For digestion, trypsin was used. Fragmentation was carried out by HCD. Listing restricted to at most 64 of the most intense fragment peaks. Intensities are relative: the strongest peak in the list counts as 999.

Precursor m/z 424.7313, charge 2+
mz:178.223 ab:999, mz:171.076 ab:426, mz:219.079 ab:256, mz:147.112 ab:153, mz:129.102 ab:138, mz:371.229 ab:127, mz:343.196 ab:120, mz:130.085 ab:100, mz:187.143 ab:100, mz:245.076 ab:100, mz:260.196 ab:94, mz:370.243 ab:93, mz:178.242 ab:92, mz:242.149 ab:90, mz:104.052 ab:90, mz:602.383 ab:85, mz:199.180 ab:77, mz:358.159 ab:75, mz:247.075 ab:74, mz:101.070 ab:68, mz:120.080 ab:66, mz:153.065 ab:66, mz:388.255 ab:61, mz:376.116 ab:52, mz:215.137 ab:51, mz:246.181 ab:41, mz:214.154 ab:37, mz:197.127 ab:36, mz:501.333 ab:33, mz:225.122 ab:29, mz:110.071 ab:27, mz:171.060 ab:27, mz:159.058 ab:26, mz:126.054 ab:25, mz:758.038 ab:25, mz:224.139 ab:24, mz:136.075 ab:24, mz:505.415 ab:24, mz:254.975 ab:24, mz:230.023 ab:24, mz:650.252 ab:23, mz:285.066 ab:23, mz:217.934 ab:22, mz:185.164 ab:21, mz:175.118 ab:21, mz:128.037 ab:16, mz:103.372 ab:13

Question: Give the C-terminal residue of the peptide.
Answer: Residue: lysine (K).

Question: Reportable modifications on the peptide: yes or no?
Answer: No, none to report.

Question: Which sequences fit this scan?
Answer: DMTIQLK 0.98

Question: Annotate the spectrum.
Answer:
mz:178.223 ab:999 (n/a), mz:171.076 ab:426 (n/a), mz:219.079 ab:256 (a2), mz:147.112 ab:153 (y1), mz:129.102 ab:138 (y1-H2O), mz:371.229 ab:127 (y3-NH3), mz:343.196 ab:120 (internal-TIQ), mz:130.085 ab:100 (y1-NH3), mz:187.143 ab:100 (n/a), mz:245.076 ab:100 (n/a), mz:260.196 ab:94 (y2), mz:370.243 ab:93 (y3-H2O), mz:178.242 ab:92 (n/a), mz:242.149 ab:90 (n/a), mz:104.052 ab:90 (immonium M), mz:602.383 ab:85 (y5), mz:199.180 ab:77 (n/a), mz:358.159 ab:75 (n/a), mz:247.075 ab:74 (b2), mz:101.070 ab:68 (immonium Q), mz:120.080 ab:66 (n/a), mz:153.065 ab:66 (n/a), mz:388.255 ab:61 (y3), mz:376.116 ab:52 (n/a), mz:215.137 ab:51 (n/a), mz:246.181 ab:41 (n/a), mz:214.154 ab:37 (n/a), mz:197.127 ab:36 (n/a), mz:501.333 ab:33 (y4), mz:225.122 ab:29 (n/a), mz:110.071 ab:27 (n/a), mz:171.060 ab:27 (n/a), mz:159.058 ab:26 (n/a), mz:126.054 ab:25 (n/a), mz:758.038 ab:25 (n/a), mz:224.139 ab:24 (n/a), mz:136.075 ab:24 (n/a), mz:505.415 ab:24 (n/a), mz:254.975 ab:24 (n/a), mz:230.023 ab:24 (n/a), mz:650.252 ab:23 (n/a), mz:285.066 ab:23 (n/a), mz:217.934 ab:22 (n/a), mz:185.164 ab:21 (n/a), mz:175.118 ab:21 (n/a), mz:128.037 ab:16 (n/a), mz:103.372 ab:13 (n/a)

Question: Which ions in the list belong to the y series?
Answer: y1, y2, y3, y4 and y5.

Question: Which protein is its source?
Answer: Probable pectate lyase 18 (At4g24780, Q9C5M8), residues 134 to 140 (shared; other genes: 7).

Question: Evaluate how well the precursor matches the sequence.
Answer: Expected m/z 424.7309; deviation +0.8 ppm.